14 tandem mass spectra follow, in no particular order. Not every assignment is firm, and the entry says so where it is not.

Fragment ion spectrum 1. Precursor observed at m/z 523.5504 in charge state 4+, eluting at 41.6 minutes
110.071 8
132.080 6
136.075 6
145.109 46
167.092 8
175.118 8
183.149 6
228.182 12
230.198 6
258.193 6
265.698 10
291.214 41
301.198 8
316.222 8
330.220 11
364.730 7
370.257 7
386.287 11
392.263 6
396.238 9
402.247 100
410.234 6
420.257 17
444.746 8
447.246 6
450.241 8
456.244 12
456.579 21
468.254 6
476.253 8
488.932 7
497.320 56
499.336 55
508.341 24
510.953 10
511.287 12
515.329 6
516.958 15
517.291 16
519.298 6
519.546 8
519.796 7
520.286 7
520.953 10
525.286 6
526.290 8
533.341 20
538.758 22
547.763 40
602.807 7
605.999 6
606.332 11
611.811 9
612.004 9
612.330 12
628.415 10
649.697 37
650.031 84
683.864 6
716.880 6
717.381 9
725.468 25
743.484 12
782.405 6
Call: unknown

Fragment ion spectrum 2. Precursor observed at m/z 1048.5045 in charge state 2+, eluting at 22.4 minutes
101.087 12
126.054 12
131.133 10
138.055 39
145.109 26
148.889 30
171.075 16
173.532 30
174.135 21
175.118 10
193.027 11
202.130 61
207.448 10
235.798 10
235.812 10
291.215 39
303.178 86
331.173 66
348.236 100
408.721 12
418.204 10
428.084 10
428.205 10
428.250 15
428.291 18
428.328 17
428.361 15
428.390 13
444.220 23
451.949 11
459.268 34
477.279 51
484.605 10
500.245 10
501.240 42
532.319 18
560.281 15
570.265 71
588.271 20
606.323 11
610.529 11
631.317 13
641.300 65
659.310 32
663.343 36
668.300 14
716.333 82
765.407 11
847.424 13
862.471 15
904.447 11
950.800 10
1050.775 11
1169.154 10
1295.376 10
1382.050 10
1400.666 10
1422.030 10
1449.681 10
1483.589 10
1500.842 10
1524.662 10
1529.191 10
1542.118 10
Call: (itraq4)-GEP(ox)GSAGPQGPPGPSGEEGK(itraq4) 0.90
Fragment assignments: 145.109 -> tag ion, 171.075 -> P(ox)G internal, 174.135 -> a1, 202.130 -> b1, 291.215 -> y1, 303.178 -> a2, 331.173 -> b2, 348.236 -> y2, 444.220 -> b3, 459.268 -> y3-H2O, 477.279 -> y3, 501.240 -> b4, 560.281 -> a5, 570.265 -> b5-H2O, 588.271 -> b5, 606.323 -> y4, 631.317 -> a6, 641.300 -> b6-H2O, 659.310 -> b6, 663.343 -> y5, 716.333 -> b7, 847.424 -> y7, 904.447 -> y8

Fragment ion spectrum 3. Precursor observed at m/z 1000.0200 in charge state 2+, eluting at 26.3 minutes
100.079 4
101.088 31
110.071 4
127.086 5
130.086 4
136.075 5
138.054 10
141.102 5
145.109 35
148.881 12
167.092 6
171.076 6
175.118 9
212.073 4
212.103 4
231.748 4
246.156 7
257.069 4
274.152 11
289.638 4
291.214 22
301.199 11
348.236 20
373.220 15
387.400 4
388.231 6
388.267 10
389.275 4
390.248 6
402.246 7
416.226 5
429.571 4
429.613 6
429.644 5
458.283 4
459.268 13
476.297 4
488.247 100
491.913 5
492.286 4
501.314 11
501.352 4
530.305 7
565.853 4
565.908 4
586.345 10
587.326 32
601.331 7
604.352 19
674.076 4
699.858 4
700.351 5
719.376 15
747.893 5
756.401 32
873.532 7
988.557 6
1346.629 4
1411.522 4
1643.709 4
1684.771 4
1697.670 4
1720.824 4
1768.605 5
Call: no reliable match

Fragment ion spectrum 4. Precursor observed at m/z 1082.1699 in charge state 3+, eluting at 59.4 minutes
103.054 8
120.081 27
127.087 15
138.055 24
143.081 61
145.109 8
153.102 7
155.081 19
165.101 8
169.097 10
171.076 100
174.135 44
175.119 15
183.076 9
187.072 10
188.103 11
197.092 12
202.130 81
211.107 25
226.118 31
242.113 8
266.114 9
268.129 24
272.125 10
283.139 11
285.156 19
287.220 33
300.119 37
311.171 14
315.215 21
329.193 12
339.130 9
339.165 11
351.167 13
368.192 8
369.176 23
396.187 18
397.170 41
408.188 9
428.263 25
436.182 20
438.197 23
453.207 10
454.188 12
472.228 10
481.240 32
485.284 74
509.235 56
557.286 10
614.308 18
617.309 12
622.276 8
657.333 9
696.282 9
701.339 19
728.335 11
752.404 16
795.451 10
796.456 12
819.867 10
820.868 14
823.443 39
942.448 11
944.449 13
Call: (itraq4)-GLP(ox)GP(ox)PGAP(ox)GPQGFQGPP(ox)GEP(ox)GEP(ox)GASGPMGPR 0.15 / (itraq4)-GLP(ox)GPP(ox)GAP(ox)GPQGFQGP(ox)P(ox)GEPGEP(ox)GASGPMGPR 0.15 / anything else 0.70
Fragment assignments, assuming the first: 120.081 -> immonium F, 145.109 -> tag ion, 165.101 -> y3 2+, 174.135 -> a1, 175.119 -> y1, 202.130 -> b1, 226.118 -> PGA internal, 242.113 -> GAP(ox) internal, 268.129 -> GP(ox)P internal, 283.139 -> GPQ internal, 287.220 -> a2, 300.119 -> P(ox)GE internal, 315.215 -> b2, 329.193 -> y3, 339.165 -> P(ox)PGA internal, 396.187 -> P(ox)GPQ internal, 397.170 -> PP(ox)GE internal, 428.263 -> b3, 438.197 -> P(ox)GP(ox)PG internal, 453.207 -> P(ox)GPQG internal, 485.284 -> b4, 509.235 -> P(ox)GP(ox)PGA internal, 557.286 -> y5, 614.308 -> y6, 701.339 -> y7, 752.404 -> b7, 795.451 -> a8, 823.443 -> b8, 942.448 -> y10

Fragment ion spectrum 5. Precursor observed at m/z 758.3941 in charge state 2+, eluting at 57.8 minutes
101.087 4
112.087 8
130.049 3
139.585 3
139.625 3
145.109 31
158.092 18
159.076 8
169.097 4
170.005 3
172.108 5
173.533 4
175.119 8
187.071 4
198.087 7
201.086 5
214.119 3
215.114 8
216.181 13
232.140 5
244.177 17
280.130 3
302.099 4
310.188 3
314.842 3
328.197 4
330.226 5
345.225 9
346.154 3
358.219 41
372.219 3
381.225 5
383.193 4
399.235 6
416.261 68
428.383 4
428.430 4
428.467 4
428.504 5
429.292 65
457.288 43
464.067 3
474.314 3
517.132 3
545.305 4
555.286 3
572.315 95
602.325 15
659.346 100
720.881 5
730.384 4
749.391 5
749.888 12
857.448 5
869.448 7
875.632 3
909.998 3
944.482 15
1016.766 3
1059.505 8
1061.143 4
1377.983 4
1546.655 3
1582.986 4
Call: (itraq4)-VNVDE(cam)VGGEALGR 0.75 / anything else 0.25
Fragment assignments: 112.087 -> immonium R-NH3, 145.109 -> tag ion, 158.092 -> y1-NH3, 159.076 -> GE-CO internal, 175.119 -> y1, 187.071 -> GE internal, 201.086 -> EA internal, 214.119 -> NV internal, 215.114 -> y2-NH3, 216.181 -> a1, 232.140 -> y2, 244.177 -> b1, 302.099 -> DE(cam) internal, 328.197 -> y3-NH3, 330.226 -> a2, 345.225 -> y3, 358.219 -> b2, 399.235 -> y4-NH3, 416.261 -> y4, 429.292 -> a3, 457.288 -> b3, 545.305 -> y5, 555.286 -> b4-NH3, 572.315 -> b4, 602.325 -> y6, 659.346 -> y7, 749.391 -> precursor-H2O 2+, 749.888 -> precursor-NH3 2+, 857.448 -> b6, 944.482 -> y9, 1059.505 -> y10

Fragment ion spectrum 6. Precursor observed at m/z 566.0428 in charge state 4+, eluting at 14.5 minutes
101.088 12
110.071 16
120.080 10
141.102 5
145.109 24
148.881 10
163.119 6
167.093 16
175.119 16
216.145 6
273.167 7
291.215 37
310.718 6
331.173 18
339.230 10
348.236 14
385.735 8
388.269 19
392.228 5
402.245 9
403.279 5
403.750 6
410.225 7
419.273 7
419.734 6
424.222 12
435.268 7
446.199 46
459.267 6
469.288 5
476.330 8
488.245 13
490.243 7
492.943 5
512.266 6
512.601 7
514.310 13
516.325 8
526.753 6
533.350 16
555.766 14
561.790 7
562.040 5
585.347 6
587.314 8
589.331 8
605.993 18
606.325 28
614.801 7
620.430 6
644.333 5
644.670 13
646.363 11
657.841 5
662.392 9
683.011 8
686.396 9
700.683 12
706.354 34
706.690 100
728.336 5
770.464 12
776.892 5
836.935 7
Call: (itraq4)-ADDK(itraq4)ETC(cam)FAEE(cam)GK(itraq4)K(itraq4) 0.65 / anything else 0.35
Fragment assignments: 120.080 -> immonium F, 145.109 -> tag ion, 216.145 -> b1, 291.215 -> y1, 310.718 -> y3 2+, 331.173 -> b2, 403.750 -> y4 2+, 424.222 -> b5 2+, 446.199 -> b3, 459.267 -> y5-H2O 2+, 561.790 -> precursor-NH3 4+, 562.040 -> precursor-NH3 4+ M+1, 605.993 -> y11 3+, 606.325 -> y11 3+ M+1, 620.430 -> y3, 644.333 -> y12 3+, 728.336 -> b10 2+

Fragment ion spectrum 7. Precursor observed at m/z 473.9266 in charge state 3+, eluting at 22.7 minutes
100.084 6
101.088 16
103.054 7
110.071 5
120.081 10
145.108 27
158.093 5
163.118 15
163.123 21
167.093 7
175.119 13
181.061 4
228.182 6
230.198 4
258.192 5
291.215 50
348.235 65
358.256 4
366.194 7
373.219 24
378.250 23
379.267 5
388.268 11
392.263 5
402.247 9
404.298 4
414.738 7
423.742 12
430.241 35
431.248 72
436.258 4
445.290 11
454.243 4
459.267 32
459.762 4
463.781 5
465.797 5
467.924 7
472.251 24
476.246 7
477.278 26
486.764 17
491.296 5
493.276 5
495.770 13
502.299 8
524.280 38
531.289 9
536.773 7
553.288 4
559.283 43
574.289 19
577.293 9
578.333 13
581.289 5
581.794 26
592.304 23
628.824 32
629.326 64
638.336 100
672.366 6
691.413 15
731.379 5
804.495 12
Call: (itraq4)-LDE(cam)LRDEGK(itraq4) 0.50 / (itraq4)-LD(cam)ELRDEGK(itraq4) 0.25 / anything else 0.25
Fragment assignments, assuming the first: 145.108 -> tag ion, 230.198 -> a1, 258.192 -> b1, 291.215 -> y1, 348.235 -> y2, 366.194 -> y5-NH3 2+, 373.219 -> b2, 414.738 -> b5 2+, 431.248 -> y6 2+, 459.267 -> y3-H2O, 467.924 -> precursor-H2O 3+, 472.251 -> b6 2+, 477.278 -> y3, 524.280 -> y7 2+, 531.289 -> a3, 536.773 -> b7 2+, 559.283 -> b3, 574.289 -> y4-H2O, 581.794 -> y8 2+, 592.304 -> y4, 672.366 -> b4, 731.379 -> y5-NH3

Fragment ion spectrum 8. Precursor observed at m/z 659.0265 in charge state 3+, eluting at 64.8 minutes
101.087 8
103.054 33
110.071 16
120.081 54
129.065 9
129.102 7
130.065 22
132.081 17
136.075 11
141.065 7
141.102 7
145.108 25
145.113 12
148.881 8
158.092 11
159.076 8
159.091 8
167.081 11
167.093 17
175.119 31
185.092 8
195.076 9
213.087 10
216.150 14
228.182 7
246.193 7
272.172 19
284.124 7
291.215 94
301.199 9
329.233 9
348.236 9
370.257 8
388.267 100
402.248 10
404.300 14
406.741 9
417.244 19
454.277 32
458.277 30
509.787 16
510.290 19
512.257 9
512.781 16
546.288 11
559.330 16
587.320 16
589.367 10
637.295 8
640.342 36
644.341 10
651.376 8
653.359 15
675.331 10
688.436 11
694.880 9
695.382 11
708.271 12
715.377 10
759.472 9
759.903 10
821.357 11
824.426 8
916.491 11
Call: (itraq4)-ALEE(cam)ALEAK(itraq4)EELER 0.30 / (itraq4)-ALEEALE(cam)AK(itraq4)EELER 0.30 / anything else 0.40
Fragment assignments, assuming the first: 158.092 -> y1-NH3, 175.119 -> y1, 216.150 -> b1, 329.233 -> b2, 417.244 -> y3, 458.277 -> b3, 509.787 -> y7 2+, 510.290 -> y7 2+ M+1, 546.288 -> y4, 644.341 -> b4, 653.359 -> precursor-NH3 3+, 675.331 -> y5, 715.377 -> b5

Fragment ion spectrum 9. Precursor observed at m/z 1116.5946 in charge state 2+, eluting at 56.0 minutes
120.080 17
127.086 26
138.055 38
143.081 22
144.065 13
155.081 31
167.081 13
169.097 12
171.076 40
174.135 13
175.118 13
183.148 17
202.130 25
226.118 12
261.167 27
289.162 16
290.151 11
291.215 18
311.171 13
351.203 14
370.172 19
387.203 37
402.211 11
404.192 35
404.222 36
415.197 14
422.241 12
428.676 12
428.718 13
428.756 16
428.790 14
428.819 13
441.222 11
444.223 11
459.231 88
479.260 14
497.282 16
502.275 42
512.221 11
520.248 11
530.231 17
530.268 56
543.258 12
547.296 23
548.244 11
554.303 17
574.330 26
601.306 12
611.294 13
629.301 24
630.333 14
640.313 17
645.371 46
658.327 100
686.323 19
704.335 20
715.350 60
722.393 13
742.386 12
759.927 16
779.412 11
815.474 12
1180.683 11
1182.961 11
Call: (itraq4)-GSP(ox)GAQGPPGAP(ox)GPLGIAGITGAR 0.35 / (itraq4)-GSP(ox)GAQGPP(ox)GAPGPLGIAGITGAR 0.35 / anything else 0.30
Fragment assignments, assuming the first: 127.086 -> GP-CO internal, 143.081 -> P(ox)G-CO internal, 155.081 -> GP internal, 171.076 -> P(ox)G internal, 174.135 -> a1, 175.118 -> y1, 202.130 -> b1, 226.118 -> PGA internal, 261.167 -> a2, 289.162 -> b2, 370.172 -> P(ox)GAQ internal, 387.203 -> y4-NH3, 402.211 -> b3, 404.222 -> y4, 441.222 -> b4-H2O, 459.231 -> b4, 502.275 -> a5, 530.268 -> b5, 574.330 -> y6, 630.333 -> a6, 640.313 -> b6-H2O, 645.371 -> y7, 658.327 -> b6, 715.350 -> b7, 815.474 -> y9

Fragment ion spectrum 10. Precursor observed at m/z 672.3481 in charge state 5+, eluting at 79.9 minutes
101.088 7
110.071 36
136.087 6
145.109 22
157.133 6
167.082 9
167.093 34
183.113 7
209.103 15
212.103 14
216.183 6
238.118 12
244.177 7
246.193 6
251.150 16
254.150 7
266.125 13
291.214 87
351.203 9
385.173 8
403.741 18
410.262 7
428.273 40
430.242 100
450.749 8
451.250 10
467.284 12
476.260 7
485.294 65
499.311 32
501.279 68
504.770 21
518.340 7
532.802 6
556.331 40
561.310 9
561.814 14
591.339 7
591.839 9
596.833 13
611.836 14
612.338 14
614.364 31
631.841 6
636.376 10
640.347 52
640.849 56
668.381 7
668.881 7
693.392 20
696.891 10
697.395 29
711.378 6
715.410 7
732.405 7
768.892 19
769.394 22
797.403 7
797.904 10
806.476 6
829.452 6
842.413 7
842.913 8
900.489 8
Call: (itraq4)-VADALTNAVAHVDDM(ox)PNALSALSDLHAH(cam)K(itraq4) 0.35 / (itraq4)-VADALTNAVAHVDDM(ox)PNALSALSDLH(cam)AHK(itraq4) 0.30 / (itraq4)-VADALTNAVAHVDDMP(ox)NALSALSDLHAH(cam)K(itraq4) 0.05 / anything else 0.30
Fragment assignments, assuming the first: 110.071 -> immonium H, 145.109 -> tag ion, 209.103 -> AH internal, 212.103 -> PN internal, 216.183 -> a1, 244.177 -> b1, 251.150 -> LH internal, 266.125 -> AH(cam) internal, 291.214 -> y1, 403.741 -> y5 2+, 430.242 -> b3, 467.284 -> y2-H2O, 485.294 -> y2, 501.279 -> b4, 504.770 -> y7 2+, 556.331 -> y3, 561.310 -> y8 2+, 596.833 -> y9 2+, 614.364 -> b5, 640.347 -> y10 2+, 640.849 -> y10 2+ M+1, 693.392 -> y4, 696.891 -> y11 2+, 697.395 -> b6-H2O, 711.378 -> b13 2+, 715.410 -> b6, 732.405 -> y12 2+, 768.892 -> b14 2+, 769.394 -> b14 2+ M+1, 806.476 -> y5, 829.452 -> b7, 842.413 -> b15 2+, 842.913 -> b15 2+ M+1, 900.489 -> b8

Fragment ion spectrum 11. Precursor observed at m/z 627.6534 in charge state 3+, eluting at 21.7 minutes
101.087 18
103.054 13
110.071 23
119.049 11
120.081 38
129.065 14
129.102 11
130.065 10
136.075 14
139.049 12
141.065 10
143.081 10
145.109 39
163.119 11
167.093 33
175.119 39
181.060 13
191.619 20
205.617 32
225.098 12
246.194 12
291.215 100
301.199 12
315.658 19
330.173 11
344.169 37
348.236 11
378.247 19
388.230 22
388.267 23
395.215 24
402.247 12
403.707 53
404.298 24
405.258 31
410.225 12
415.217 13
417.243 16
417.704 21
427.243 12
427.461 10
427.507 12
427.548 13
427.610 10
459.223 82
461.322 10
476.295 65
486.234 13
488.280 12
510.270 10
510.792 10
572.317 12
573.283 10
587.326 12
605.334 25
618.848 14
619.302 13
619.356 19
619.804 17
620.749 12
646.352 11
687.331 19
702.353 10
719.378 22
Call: (itraq4)-AH(cam)YGGFTVQNEANK(itraq4) 0.75 / anything else 0.25
Fragment assignments: 110.071 -> immonium H, 120.081 -> immonium F, 136.075 -> immonium Y, 145.109 -> tag ion, 205.617 -> b2 2+, 291.215 -> y1, 315.658 -> b4 2+, 344.169 -> b5 2+, 388.230 -> y2-NH3, 405.258 -> y2, 410.225 -> b2, 415.217 -> y6-H2O 2+, 417.704 -> b6 2+, 459.223 -> b7-H2O 2+, 476.295 -> y3, 573.283 -> b3, 587.326 -> y4-H2O, 605.334 -> y4, 687.331 -> b5, 702.353 -> y5-NH3, 719.378 -> y5

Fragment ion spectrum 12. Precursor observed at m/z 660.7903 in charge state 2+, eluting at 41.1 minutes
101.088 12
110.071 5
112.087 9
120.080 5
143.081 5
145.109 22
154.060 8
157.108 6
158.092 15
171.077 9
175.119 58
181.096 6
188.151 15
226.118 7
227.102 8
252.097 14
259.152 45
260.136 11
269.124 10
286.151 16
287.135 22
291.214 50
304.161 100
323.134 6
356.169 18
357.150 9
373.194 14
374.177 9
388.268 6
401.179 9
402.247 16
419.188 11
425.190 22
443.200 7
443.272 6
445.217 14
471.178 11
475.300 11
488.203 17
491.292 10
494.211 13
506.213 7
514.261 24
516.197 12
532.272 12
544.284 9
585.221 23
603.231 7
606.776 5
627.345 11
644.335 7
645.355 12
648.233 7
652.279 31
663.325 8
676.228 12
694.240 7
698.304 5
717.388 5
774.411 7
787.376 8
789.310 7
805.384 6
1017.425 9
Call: unknown

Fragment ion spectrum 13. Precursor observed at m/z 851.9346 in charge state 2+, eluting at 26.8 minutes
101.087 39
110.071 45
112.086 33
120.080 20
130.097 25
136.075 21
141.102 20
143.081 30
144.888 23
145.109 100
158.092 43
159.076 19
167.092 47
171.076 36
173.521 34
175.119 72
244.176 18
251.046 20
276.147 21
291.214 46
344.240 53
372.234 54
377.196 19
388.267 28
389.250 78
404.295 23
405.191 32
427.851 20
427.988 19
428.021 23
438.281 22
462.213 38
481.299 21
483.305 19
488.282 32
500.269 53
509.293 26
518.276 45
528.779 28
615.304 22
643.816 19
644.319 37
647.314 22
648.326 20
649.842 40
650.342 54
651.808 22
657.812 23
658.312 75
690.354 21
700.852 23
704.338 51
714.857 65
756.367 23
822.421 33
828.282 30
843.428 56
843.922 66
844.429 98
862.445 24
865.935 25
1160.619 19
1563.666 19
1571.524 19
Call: (itraq4)-MELE(cam)RPGGNEITR 0.55 / anything else 0.45
Fragment assignments: 112.086 -> immonium R-NH3, 145.109 -> tag ion, 158.092 -> y1-NH3, 175.119 -> y1, 276.147 -> b1, 377.196 -> a2, 389.250 -> y3, 405.191 -> b2, 500.269 -> y9 2+, 518.276 -> b3, 615.304 -> y5-NH3, 649.842 -> y11 2+, 650.342 -> y11 2+ M+1, 657.812 -> b10 2+, 704.338 -> b4, 756.367 -> b12-NH3 2+, 843.428 -> y8

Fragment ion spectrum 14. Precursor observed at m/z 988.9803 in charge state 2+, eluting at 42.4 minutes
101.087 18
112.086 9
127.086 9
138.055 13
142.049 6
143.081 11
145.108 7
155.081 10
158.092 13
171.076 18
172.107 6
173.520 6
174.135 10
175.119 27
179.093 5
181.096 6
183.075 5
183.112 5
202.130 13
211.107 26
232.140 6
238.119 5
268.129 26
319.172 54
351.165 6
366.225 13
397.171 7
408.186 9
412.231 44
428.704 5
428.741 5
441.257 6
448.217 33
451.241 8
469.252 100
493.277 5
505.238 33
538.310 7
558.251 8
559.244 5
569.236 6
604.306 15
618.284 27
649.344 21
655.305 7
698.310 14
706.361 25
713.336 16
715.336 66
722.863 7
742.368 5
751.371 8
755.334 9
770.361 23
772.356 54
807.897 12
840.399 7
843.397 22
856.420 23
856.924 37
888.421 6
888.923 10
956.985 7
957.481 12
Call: (itraq4)-GPP(ox)GPM(ox)GPPGLAGPP(ox)GESGR 0.40 / (itraq4)-GPP(ox)GP(ox)MGPPGLAGPP(ox)GESGR 0.30 / anything else 0.30
Fragment assignments, assuming the first: 112.086 -> immonium R-NH3, 127.086 -> GP-CO internal, 143.081 -> P(ox)G-CO internal, 145.108 -> tag ion, 155.081 -> GP internal, 158.092 -> y1-NH3, 171.076 -> P(ox)G internal, 174.135 -> a1, 175.119 -> y1, 183.112 -> PP(ox)-CO internal, 202.130 -> b1, 211.107 -> PP(ox) internal, 232.140 -> y2, 268.129 -> PP(ox)G internal, 319.172 -> y3, 397.171 -> PP(ox)GE internal, 412.231 -> b3, 441.257 -> a4, 448.217 -> y4, 451.241 -> b4-H2O, 469.252 -> b4, 493.277 -> PPGLAG internal, 505.238 -> y5, 569.236 -> PP(ox)GPM(ox)G internal, 604.306 -> y13 2+, 618.284 -> y6, 649.344 -> b6-CH4SO, 698.310 -> y7-NH3, 706.361 -> b7-CH4SO, 713.336 -> b6, 715.336 -> y7, 742.368 -> a7, 755.334 -> y8-NH3, 770.361 -> b7, 772.356 -> y8, 843.397 -> y9, 856.420 -> y19-CH4SO 2+, 856.924 -> y19-CH4SO 2+ M+1, 888.421 -> y19 2+, 888.923 -> y19 2+ M+1, 956.985 -> precursor-CH4SO 2+, 957.481 -> precursor-CH4SO 2+ M+1

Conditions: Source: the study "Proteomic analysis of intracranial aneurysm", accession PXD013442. Biological source: Homo sapiens. The study examines the proteomic basis of intracranial aneurysm formation, rupture and subsequent cerebral vasospasm. Pooled brain vessel tissue and serum from three patient subgroups with intracranial aneurysm and a control group without cerebrovascular disorder were compared by iTRAQ labelling, with each run holding all four groups. Sample details: material: brain vessel tissue; groups in itraq mix: control and three intracranial aneurysm subgroups (pooled). Proteolysis was carried out with trypsin. Recorded with HCD fragmentation (instrument: LTQ Orbitrap).